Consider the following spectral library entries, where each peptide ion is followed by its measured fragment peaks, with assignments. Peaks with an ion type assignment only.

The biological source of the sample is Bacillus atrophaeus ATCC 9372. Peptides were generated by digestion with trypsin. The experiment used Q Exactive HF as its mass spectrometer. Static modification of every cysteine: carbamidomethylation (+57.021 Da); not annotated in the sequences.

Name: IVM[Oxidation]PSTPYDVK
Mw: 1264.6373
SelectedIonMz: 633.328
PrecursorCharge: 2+
peak_mz: [88.039,129.102,130.086,136.076,147.112,185.165,213.160,246.181,343.194,360.193,376.149,495.250,518.249,527.249,601.323,621.326,661.284,722.369,809.396,906.457,1053.478]
rel: [12.4,73.4,10.7,8.9,23.8,42.0,38.9,28.0,7.7,25.5,15.8,12.3,5.6,15.1,5.9,36.6,6.0,9.9,8.2,100.0,9.3]
assignment: ["imm D","y1-H2O","y1-NH3","imm Y","y1","a2","b2","y2","y3-H2O","b3","int(PYD)","y9-CH4SO^2+","y9-H2O^2+","y9^2+","p-CH4SO^2+","y5","int(PSTPYD)","y6","y7","y8","y9"]
Assignment confidence: 99%

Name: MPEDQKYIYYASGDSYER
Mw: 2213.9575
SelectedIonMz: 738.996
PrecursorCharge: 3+
peak_mz: [175.119,554.253,669.275,711.321,726.300,813.337,884.372,892.384,1005.459,1047.426,1210.487]
rel: [53.5,33.2,17.9,17.1,32.1,100.0,96.4,14.5,16.0,58.2,31.7]
assignment: ["y1","y4","y5","b6-H2O","y6","y7","y8","b7","b8","y9","y10"]
Assignment confidence: 99%

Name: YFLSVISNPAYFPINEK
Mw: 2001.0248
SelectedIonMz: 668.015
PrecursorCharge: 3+
peak_mz: [141.102,147.112,159.113,169.097,183.149,187.107,200.139,211.144,228.134,258.144,283.143,300.670,311.138,325.187,332.160,373.171,390.197,424.223,454.225,493.245,539.780,582.320,583.311,592.310,600.333,662.336,747.404,906.471,907.446,910.464,981.492,1078.563]
rel: [6.5,9.9,5.0,10.2,7.0,12.6,14.2,5.7,4.9,5.1,60.3,7.8,35.4,7.1,14.0,6.2,23.6,6.2,4.9,8.4,17.0,9.1,8.4,14.0,100.0,5.1,35.9,6.1,8.2,49.2,13.2,29.4]
assignment: ["int(PA-CO)","y1","int(SV-CO)","int(PA)","int(PI-CO)","int(SV)","int(IN-CO)","int(PI)","int(IN)","y2-H2O","a2","y5^2+","b2","int(PIN)","int(PAY)","y3-NH3","y3","b3","int(PINE)","b4-H2O","y9^2+","y5-H2O","y5-NH3","b5-H2O","y5","p-NH3^3+","y6","b8-H2O","b8-NH3","y7","y8","y9"]
Assignment confidence: 99%